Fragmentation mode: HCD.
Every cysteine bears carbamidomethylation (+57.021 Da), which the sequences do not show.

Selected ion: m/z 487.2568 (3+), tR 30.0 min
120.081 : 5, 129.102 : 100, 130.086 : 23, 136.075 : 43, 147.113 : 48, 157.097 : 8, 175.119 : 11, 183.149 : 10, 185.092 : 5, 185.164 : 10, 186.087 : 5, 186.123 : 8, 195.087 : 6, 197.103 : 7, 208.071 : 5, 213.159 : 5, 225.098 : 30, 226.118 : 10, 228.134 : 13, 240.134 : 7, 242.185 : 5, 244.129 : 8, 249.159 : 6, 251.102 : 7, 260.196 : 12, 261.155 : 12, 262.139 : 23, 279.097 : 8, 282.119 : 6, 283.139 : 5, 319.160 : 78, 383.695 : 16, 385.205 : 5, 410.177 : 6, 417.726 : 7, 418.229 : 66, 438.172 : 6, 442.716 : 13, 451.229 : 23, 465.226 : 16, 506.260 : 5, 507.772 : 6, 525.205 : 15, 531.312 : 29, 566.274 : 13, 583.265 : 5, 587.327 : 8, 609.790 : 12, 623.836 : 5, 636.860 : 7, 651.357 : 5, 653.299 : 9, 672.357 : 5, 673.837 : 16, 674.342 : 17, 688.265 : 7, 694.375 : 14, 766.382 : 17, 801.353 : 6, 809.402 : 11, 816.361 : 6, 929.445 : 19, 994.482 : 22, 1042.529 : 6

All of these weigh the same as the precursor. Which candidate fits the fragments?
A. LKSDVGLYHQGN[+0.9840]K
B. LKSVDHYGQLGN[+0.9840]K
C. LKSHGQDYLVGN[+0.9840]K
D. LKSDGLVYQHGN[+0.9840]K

The answer is C.

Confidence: 0.99
Fragment matches:
129.102	y1-H2O
319.160	y3
418.229	y4
147.113	y1
136.075	imm Y
225.098	internal SH
531.312	y5
262.139	y2
130.086	y1-NH3
994.482	y9
929.445	b8
766.382	b7
674.342	y12++ isotope
383.695	b7++
673.837	y12++
465.226	b8++
694.375	y6
566.274	y10++
609.790	y11++
809.402	y7
185.164	internal LV-CO
244.129	y2-H2O
157.097	internal VG
279.097	internal DY
251.102	internal DY-CO
197.103	internal SH-CO
1042.529	b9
438.172	internal HGQD
195.087	internal HG
410.177	internal SHGQ
282.119	internal SHG
242.185	b2
186.087	internal GQ
385.205	internal LVGN[+0.9840]
213.159	internal LV
651.357	b6